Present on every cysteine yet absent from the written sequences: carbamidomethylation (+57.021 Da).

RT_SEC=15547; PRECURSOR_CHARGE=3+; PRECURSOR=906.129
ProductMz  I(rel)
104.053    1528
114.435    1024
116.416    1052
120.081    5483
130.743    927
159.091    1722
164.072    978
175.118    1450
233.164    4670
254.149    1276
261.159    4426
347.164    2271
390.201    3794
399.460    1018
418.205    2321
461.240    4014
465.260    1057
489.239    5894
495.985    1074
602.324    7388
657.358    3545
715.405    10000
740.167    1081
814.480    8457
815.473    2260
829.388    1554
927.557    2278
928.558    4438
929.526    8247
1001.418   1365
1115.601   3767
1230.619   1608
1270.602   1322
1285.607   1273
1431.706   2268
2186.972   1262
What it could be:
1. FLEAPVSGNQQLSNDGMLVILAAGDR picked at isotope +1 (likely, 80%)
2. something else (long shot, 20%)
Measured neutral mass: 2715.365 Da (M+1 peak)
Fragment ions: Imm-M 104.053; Imm-F 120.081; y1 175.118; a2 233.164; b2 261.159; y3 347.164; b3 390.201; y4 418.205; b4 461.240; y5 489.239; y6 602.324; b6 657.358; y7 715.405; y8 814.480; y9 927.557; y9 iso1 928.558; y14 1431.706

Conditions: Biological source: Homo sapiens. Experimental condition: fraction: 04. enzyme=trypsin. Fragmentation was carried out by HCD.